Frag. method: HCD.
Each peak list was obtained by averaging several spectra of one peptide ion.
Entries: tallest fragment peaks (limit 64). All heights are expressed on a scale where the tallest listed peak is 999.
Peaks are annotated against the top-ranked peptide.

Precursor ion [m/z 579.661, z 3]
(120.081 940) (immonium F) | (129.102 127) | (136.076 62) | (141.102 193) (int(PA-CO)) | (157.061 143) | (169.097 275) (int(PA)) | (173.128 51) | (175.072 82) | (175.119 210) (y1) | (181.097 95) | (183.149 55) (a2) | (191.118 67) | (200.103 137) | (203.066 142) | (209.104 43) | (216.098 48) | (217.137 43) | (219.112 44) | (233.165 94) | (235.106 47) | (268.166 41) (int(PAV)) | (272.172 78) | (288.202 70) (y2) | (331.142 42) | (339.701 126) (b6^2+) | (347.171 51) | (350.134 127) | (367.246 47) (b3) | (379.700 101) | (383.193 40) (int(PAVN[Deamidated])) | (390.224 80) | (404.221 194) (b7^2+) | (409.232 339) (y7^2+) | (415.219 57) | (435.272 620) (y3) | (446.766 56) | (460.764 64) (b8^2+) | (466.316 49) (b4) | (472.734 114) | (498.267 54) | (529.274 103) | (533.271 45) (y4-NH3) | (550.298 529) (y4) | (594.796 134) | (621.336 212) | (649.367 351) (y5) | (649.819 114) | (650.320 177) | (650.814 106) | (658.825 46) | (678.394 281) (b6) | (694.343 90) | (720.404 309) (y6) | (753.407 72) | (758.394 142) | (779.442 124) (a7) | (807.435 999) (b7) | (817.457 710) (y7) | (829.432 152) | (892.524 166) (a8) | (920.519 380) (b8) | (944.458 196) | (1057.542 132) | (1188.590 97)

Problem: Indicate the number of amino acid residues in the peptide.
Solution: 15 amino acid residues.

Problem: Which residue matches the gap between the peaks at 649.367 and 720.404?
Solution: The peaks are 71.037 apart, matching alanine (A) with residue mass 71.037.

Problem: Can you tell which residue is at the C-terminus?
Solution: It is arginine (R).

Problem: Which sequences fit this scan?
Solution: PIRVPDELPAVN[Deamidated]FLR (confidence 99%)

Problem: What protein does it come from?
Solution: Homoserine O-succinyltransferase (metAS, P07623), residues 2 to 16.

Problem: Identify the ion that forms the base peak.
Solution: At m/z 807.435: b7, corresponding to the first 7 residues (PIRVPDE), charge 1+.